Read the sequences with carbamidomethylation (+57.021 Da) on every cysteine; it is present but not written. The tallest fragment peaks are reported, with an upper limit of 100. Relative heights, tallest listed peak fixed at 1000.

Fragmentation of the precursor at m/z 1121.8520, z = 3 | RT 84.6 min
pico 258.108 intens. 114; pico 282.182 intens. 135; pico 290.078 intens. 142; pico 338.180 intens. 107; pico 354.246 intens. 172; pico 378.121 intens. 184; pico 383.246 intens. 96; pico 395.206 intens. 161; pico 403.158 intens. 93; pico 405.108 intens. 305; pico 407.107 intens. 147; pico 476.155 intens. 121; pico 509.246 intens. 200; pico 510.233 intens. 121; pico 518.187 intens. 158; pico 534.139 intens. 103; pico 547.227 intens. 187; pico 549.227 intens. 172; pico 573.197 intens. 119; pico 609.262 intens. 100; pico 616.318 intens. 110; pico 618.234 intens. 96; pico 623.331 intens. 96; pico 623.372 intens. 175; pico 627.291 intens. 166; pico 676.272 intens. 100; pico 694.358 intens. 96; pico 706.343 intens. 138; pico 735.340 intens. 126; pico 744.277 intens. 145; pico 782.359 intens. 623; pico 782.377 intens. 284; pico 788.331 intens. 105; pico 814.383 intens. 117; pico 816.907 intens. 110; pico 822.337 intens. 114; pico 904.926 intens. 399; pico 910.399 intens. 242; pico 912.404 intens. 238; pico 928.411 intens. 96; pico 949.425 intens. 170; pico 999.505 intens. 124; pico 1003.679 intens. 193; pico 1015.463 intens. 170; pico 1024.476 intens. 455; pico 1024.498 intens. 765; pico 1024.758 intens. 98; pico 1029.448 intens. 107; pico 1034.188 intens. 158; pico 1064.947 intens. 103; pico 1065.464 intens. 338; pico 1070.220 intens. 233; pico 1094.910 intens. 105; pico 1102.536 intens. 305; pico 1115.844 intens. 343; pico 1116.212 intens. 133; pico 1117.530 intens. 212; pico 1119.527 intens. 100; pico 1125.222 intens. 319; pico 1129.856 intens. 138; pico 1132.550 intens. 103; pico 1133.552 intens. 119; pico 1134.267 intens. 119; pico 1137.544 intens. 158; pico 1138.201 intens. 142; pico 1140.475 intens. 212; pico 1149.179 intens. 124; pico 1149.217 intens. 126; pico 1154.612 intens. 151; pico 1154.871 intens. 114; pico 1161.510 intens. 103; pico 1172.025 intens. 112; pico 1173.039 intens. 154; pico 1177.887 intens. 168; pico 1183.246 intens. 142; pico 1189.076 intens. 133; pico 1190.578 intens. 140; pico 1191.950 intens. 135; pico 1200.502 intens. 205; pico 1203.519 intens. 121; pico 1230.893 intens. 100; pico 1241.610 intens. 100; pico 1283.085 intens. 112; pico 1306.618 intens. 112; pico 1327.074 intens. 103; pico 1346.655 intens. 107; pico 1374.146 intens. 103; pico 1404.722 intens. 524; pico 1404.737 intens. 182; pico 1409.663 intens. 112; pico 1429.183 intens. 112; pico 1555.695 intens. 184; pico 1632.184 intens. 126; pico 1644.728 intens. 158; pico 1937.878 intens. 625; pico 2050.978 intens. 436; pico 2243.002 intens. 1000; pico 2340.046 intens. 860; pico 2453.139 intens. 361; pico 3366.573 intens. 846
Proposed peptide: DMTQAAGFYNTLLECDEPALVIECLNGYR 0.90
Mods: only the fixed ones | Theoretical neutral mass: 3362.5258 Da | Precursor mass error: +2.5 ppm | Neutral mass: 3362.534 Da
Marked peaks:
282.182: int. PAL
338.180: y2
395.206: y3
405.108: int. ECD
509.246: y4
547.227: b5
694.358: y12-NH3^2+
782.359: y6
822.337: b8
904.926: y15^2+
1024.498: y8
1115.844: prec-H2O^3+
1200.502: b11
1404.737: y12
1409.663: b13-NH3
1555.695: b14
1937.878: y16
2050.978: y17
2340.046: b21
2453.139: b22

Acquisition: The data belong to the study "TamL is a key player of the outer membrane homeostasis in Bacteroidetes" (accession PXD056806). The sample was sourced from Flavobacterium johnsoniae. Experimental condition: medium: CYE medium. The protein sample was treated with trypsin for digestion. The spectra were recorded on timsTOF Pro.